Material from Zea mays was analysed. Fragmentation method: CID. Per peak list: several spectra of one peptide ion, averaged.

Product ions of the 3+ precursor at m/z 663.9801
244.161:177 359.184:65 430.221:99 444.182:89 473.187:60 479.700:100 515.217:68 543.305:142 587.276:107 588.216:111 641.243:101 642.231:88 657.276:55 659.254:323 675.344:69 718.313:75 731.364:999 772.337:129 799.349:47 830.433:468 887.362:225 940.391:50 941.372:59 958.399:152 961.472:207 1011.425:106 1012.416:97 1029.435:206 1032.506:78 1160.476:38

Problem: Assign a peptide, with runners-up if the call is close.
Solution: TENQDAIDAAMVGMLADPK - 99%

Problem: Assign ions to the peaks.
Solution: 244.161 -> y2; 359.184 -> y3; 430.221 -> y4; 473.187 -> b4; 543.305 -> y5; 587.276 -> y17³⁺; 588.216 -> b5; 641.243 -> b6-H2O; 642.231 -> b6-NH3; 659.254 -> b6; 731.364 -> y7; 772.337 -> b7; 830.433 -> y8; 887.362 -> b8; 940.391 -> b9-H2O; 941.372 -> b9-NH3; 958.399 -> b9; 961.472 -> y9; 1011.425 -> b10-H2O; 1012.416 -> b10-NH3; 1029.435 -> b10; 1032.506 -> y10; 1160.476 -> b11